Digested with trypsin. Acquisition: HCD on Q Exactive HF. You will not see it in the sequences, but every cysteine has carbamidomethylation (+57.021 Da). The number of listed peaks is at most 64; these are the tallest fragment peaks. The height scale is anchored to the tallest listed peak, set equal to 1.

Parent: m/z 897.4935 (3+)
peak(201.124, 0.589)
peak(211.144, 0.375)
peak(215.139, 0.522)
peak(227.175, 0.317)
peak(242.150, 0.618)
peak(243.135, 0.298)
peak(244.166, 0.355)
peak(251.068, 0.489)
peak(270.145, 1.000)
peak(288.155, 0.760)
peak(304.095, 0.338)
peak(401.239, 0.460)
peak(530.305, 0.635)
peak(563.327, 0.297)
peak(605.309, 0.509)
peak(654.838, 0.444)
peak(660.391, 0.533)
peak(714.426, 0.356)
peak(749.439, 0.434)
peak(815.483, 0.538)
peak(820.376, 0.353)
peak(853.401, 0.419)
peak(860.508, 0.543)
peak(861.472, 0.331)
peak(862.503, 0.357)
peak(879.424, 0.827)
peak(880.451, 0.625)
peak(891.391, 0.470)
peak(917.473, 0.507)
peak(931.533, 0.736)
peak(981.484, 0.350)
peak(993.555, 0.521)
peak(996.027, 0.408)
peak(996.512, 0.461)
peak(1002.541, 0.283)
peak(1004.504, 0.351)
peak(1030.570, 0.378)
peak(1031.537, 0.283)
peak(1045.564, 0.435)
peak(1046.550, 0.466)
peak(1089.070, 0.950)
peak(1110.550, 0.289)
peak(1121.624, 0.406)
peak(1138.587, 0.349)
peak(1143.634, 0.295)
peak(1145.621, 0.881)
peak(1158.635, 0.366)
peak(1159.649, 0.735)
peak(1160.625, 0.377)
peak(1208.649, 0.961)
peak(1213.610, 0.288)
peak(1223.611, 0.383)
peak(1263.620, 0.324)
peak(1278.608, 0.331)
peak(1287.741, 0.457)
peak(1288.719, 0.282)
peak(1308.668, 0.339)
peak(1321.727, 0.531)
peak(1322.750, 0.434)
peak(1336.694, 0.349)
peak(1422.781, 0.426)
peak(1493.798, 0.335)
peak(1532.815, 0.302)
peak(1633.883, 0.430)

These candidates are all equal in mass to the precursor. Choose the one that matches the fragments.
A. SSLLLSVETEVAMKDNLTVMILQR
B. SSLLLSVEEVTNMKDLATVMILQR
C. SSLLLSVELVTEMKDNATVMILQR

It is B, SSLLLSVEEVTNMKDLATVMILQR.

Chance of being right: 0.90
Peaks accounted for: 270.145 is b(3)-H2O; 288.155 is b(3); 401.239 is b(4); 660.391 is y(5); 860.508 is y(7); 880.451 is b(16)++; 931.533 is y(8); 996.027 is y(17)++; 1045.564 is y(18)++; 1089.070 is y(19)++; 1145.621 is y(20)++; 1158.635 is b(11); 1159.649 is y(10); 1287.741 is y(11); 1532.815 is y(13); 1633.883 is y(14)